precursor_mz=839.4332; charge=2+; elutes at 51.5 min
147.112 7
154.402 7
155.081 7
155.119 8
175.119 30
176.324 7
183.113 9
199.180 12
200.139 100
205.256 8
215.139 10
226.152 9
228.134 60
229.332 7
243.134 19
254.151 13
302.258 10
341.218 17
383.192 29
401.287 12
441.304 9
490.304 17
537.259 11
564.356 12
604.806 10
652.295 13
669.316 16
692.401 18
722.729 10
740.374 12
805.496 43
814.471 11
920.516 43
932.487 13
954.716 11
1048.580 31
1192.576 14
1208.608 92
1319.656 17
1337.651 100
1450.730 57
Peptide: NLLEC[Carbamidomethyl]QDLQYLLR (confidence 0.99)
Mods: carbamidomethylation on C5 | Calculated monoisotopic mass: 1676.8556 Da | Precursor error: -2.2 ppm | Bonds covered: 10 of 12 | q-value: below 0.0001 | Stretches of unproven order: N1-L2
Labelled peaks:
147.112 7 ?
154.402 7 ?
155.081 7 ?
155.119 8 ?
175.119 30 y1
176.324 7 ?
183.113 9 ?
199.180 12 ?
200.139 100 a2
205.256 8 ?
215.139 10 int LE-CO
226.152 9 ?
228.134 60 b2
229.332 7 ?
243.134 19 int LE
254.151 13 ?
302.258 10 ?
341.218 17 b3
383.192 29 ?
401.287 12 y3
441.304 9 ?
490.304 17 ?
537.259 11 ?
564.356 12 y4
604.806 10 y9++
652.295 13 ?
669.316 16 ?
692.401 18 y5
722.729 10 ?
740.374 12 ?
805.496 43 y6
814.471 11 ?
920.516 43 y7
932.487 13 ?
954.716 11 ?
1048.580 31 y8
1192.576 14 ?
1208.608 92 y9
1319.656 17 y10-H2O
1337.651 100 y10
1450.730 57 y11

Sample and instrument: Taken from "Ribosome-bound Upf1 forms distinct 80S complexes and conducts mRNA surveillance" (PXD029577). Source species: Saccharomyces cerevisiae. Recorded for this sample: method: Orbitrap Fusion Lumos, C-terminal FLAG tag dataset. Enzymatic digestion was performed using trypsin.